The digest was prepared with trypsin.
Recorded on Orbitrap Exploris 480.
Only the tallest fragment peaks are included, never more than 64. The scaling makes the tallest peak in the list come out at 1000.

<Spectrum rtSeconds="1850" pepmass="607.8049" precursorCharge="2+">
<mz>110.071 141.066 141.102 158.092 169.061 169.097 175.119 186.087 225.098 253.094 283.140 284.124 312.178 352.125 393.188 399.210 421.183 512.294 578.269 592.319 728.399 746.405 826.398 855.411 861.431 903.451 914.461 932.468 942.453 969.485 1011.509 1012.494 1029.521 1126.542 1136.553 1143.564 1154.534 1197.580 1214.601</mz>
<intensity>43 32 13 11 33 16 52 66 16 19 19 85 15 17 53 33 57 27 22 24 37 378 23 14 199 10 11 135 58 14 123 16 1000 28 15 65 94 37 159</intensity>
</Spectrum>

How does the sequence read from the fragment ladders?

With a charge of 2+, the precursor at m/z 607.8049 amounts to 1213.595 Da as a neutral molecule.

The y series goes from the C-terminus, and its starting value is water plus a proton (19.018):
y1 175.119: +156.101 = R
y2 312.178: +137.059 = H
y3 399.210: +87.032 = S
y4 512.294: +113.084 = L/I
y6 746.405: +234.111 = a gap that may be A + Y, or F + S, or H + P (this step gives no order)
y7 861.431: +115.026 = D
y8 932.468: +71.037 = A
y9 1029.521: +97.053 = P
y10 1143.564: +114.043 = N
What is left from the last y ion to MH+: 71.04 = A

b fragments, read from the N-terminus, starting with one proton (1.007):
b2 186.087: +185.080 = a gap that may be A + N, or G + Q (this step gives no order)
b3 283.140: +97.053 = P

From these steps alone: ANPAD[gap 234.111]LSHR. Each L may be isoleucine.

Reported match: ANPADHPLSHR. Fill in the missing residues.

- HP: calculated 234.112, observed 234.111
The peptide's calculated mass is 1213.595 Da.

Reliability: 0.99
Interpreted peaks: y1+ (175.119); y2+ (312.178); y3+ (399.210); y4+ (512.294); y6+ (746.405); y7+ (861.431); y8+ (932.468); y9+ (1029.521); y10+ (1143.564); b2+ (186.087); b3+ (283.140); y5-NH3+ (592.319); y6-H2O+ (728.399); y8-H2O+ (914.461); y9-H2O+ (1011.509); y9-NH3+ (1012.494); y10-NH3+ (1126.542); b2-NH3+ (169.061); a2+ (158.092); parent+ (1214.601); internal PA-CO (141.102); internal PA (169.097); internal SH (225.098); internal DH (253.094); internal PAD (284.124); internal PADH (421.183); imm(H) (110.071)